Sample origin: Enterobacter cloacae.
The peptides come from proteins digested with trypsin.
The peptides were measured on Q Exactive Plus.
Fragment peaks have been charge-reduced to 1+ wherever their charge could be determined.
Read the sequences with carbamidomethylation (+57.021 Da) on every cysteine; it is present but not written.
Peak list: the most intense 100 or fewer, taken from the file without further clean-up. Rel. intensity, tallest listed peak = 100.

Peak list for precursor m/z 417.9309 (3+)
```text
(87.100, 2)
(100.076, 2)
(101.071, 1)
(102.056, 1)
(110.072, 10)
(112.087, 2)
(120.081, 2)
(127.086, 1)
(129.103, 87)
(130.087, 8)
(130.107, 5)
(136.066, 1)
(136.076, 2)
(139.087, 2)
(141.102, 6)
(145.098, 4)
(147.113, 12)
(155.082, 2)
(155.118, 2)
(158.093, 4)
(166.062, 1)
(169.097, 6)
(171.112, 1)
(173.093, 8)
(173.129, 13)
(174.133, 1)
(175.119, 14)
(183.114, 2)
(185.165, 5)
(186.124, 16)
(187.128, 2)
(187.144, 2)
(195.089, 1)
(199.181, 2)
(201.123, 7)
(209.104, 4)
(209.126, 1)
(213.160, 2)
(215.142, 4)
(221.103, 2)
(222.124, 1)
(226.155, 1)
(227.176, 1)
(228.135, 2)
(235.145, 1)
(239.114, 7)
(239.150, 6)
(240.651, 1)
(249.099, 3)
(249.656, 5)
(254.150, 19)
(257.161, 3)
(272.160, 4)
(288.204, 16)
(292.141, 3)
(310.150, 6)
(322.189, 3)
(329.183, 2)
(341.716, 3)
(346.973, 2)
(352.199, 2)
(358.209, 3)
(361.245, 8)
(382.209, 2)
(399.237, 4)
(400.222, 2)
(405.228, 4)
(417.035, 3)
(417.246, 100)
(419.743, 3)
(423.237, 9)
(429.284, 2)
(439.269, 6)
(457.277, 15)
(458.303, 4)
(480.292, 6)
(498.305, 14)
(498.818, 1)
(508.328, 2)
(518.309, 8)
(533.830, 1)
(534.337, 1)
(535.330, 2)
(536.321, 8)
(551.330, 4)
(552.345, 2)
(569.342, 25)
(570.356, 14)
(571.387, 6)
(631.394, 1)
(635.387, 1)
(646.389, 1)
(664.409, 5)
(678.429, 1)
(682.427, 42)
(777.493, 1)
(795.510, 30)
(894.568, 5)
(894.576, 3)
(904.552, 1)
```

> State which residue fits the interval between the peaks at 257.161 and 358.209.
The interval measures 101.048 and matches threonine (T), residue mass 101.048.

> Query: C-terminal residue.
Lysine, K.

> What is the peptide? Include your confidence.
GKATVILAHTIK
Confidence: very high

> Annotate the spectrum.
immonium H at 110.072, b3-18(2+) at 120.081, y1-18 at 129.103, y1-17 at 130.087, y1-18 isotope at 130.107, AT-28 internal at 145.098, y1 at 147.113, AT-18 internal at 155.082, b2-17 at 169.097, AT internal at 173.093, TV-28 internal at 173.129, TV-28 internal isotope at 174.133, TV-18 internal at 183.114, VI-28 internal at 185.165, b2 at 186.124, b2 isotope at 187.128, TI-28 internal at 187.144, IL-28 internal at 199.181, TV internal at 201.123, AH internal at 209.104, VI internal at 213.160, TI internal at 215.142, HT-18 internal at 221.103, IL internal at 227.176, HT internal at 239.114, b3-18 at 239.150, y4-18(2+) at 240.651, y4(2+) at 249.656, ATV-18 internal at 254.150, b3 at 257.161, ATV internal at 272.160, AHT-18 internal at 292.141, AHT internal at 310.150, LAH internal at 322.189, y6(2+) at 341.716, HTI internal at 352.199, b4 at 358.209, y3 at 361.245, LAHT internal at 423.237, a5 at 429.284, b5-18 at 439.269, b5 at 457.277, y4-18 at 480.292, y4 at 498.305, y10(2+) at 533.830, y5-18 at 551.330, b6-18 at 552.345, y5 at 569.342, b6 at 570.356, y6-18 at 664.409, y6 at 682.427, y7-18 at 777.493, y7 at 795.510, y8 at 894.576

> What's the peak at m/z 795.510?
At m/z 795.510 the ion is y7, which denotes the last 7 residues (ILAHTIK), charge 1+.

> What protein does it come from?
Pyruvate dehydrogenase E1 component (aceE, A0A330GE00), residues 382 to 393.

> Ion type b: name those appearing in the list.
b2, b3, b4, b5 and b6.